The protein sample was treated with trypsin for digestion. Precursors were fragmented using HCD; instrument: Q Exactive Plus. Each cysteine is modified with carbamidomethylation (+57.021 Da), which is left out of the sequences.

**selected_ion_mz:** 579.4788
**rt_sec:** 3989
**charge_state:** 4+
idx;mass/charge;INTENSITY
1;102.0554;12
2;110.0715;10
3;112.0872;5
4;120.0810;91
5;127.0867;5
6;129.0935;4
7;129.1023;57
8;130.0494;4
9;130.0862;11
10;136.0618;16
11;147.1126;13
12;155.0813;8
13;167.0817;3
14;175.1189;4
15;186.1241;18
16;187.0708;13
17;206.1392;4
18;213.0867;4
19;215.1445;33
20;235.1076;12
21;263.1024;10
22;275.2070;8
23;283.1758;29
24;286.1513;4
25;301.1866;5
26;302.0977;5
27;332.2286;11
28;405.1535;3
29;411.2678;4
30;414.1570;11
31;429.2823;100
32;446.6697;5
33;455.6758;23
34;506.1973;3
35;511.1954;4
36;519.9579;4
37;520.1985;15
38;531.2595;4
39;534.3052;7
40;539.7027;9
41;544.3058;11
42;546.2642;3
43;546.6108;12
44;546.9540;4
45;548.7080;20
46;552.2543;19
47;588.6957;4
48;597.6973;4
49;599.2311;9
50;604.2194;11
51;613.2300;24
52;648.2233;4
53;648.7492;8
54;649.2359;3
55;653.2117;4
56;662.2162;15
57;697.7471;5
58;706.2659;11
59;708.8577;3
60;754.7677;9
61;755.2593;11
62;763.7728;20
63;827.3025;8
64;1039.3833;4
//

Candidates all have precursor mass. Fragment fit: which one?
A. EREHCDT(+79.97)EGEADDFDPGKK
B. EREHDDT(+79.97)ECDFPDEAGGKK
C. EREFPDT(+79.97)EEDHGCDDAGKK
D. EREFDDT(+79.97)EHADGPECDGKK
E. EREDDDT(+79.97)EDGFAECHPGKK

A
b and y ions matched: 14 for A, 5 for B, 4 for C, 4 for D and 6 for E.

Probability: 99%
Fragment annotation: y4 429.28, F immonium 120.08, y1-H2O 129.10, y4++ 215.14, PGK internal 283.18, b10-H3PO4++ 613.23, b7-H3PO4++ 455.68, b9-H3PO4++ 548.71, b13-H3PO4++ 763.77, b4 552.25, GK internal 186.12, b10++ 662.22, b8-H3PO4++ 520.20, EG internal 187.07, y1 147.11, a1 102.06, DF-CO internal 235.11, b12++ 755.26, y1-NH3 130.09, y3 332.23, y5 544.31, b12-H3PO4++ 706.27, b6++ 414.16, H immonium 110.07, DF internal 263.10, b6 827.30, PG internal 155.08, y2 275.21, b11-H3PO4++ 648.75, PG-CO internal 127.09, R-NH3 immonium 112.09, ADD internal 302.10, b11++ 697.75, b9-H2O++ 588.70, b10-H2O++ 653.21, DP internal 213.09, b9++ 597.70, y4-H2O 411.27, b2 286.15, b8-H3PO4 1039.38, b6-H2O++ 405.15